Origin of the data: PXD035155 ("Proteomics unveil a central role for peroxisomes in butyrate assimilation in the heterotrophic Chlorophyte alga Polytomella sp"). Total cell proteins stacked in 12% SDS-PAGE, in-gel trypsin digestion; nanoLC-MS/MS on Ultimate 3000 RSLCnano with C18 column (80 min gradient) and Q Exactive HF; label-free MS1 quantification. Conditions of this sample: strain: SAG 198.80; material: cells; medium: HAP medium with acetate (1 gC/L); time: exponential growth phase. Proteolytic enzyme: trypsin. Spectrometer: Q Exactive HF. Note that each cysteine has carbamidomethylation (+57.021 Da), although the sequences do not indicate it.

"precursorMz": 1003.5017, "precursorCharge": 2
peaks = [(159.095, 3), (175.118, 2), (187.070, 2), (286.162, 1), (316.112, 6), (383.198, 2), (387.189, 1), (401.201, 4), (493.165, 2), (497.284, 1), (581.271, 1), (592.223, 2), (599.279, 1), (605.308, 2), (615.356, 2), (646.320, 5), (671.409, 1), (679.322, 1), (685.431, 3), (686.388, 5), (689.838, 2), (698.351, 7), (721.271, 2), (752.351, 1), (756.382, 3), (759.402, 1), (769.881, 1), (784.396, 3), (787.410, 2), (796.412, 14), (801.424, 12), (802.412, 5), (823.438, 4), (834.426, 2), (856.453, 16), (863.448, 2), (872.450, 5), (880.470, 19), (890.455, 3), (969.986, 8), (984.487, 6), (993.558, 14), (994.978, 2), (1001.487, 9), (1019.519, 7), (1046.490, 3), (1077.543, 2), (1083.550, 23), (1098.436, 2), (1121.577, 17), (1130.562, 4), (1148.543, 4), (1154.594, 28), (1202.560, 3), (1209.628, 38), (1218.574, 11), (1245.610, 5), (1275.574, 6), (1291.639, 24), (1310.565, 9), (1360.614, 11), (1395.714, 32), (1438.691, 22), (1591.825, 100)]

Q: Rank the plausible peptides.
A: ADEVPVWSELGHAQLAAGR
Certainty: 0.99

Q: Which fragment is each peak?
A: 1591.825 [y15] | 1209.628 [y12] | 1395.714 [y13] | 880.470 [y9] | 796.412 [y15 2+] | 993.558 [y10] | 698.351 [y13 2+] | 316.112 [b3] | 686.388 [y7] | 823.438 [y8] | 159.095 [imm W] | 994.978 [prec-NH3 2+] | 187.070 [b2] | 787.410 [y15-H2O 2+] | 615.356 [y6] | 863.448 [y9-NH3] | 605.308 [y12 2+] | 175.118 [y1] | 689.838 [y13-NH3 2+] | 599.279 [int. PVWSE] | 497.284 [y10 2+]

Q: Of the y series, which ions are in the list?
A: y1, y6, y7, y8, y9, y10, y12, y13 and y15.